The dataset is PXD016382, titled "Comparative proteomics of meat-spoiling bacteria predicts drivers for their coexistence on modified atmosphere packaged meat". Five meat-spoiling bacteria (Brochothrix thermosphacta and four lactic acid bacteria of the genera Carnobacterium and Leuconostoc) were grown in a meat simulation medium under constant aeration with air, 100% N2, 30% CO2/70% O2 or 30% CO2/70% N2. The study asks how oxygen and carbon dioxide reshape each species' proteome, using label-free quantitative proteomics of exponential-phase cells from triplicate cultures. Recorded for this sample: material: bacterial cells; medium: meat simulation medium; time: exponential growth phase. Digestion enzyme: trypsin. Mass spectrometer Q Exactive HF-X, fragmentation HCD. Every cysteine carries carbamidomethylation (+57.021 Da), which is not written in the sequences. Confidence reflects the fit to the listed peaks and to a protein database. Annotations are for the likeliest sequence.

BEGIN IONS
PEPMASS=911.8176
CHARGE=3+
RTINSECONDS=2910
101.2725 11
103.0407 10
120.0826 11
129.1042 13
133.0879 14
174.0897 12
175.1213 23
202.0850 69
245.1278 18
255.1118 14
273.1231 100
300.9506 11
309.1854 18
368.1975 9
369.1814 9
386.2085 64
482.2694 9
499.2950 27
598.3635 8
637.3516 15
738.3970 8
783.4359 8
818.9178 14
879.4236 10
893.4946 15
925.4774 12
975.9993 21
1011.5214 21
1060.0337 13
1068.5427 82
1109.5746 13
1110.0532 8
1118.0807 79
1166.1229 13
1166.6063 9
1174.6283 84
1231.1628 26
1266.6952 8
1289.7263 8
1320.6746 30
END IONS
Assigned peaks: y1 = 175.1213, y5 = 637.3516, y6 = 738.3970, y11 = 1320.6746, y14 2+ = 818.9178, y16 2+ = 925.4774, y17 2+ = 975.9993, y18 2+ = 1011.5214, y19 2+ = 1068.5427, y20 2+ = 1118.0807, y21 2+ = 1174.6283, y22 2+ = 1231.1628, b2 = 202.0850, b3 = 273.1231, b4 = 386.2085, b5 = 499.2950, b6 = 598.3635, y19-NH3 2+ = 1060.0337, y20-NH3 2+ = 1109.5746, b3-H2O = 255.1118, b4-H2O = 368.1975, b4-NH3 = 369.1814, b5-NH3 = 482.2694, a2 = 174.0897, a3 = 245.1278
What it could be: {"NSAILVNATNVGMKPLENETPIHDR": 0.99}
Elemental formula: C116H193N35O39S | Calculated monoisotopic mass: 2732.3916 Da | Precursor mass error: +14.4 ppm | Intensity explained: 82% | Bonds covered: 13 of 24 | Protein: Shikimate dehydrogenase (NADP(+)) (aroE, A0AAW8R6M0) | Protein positions: 195-219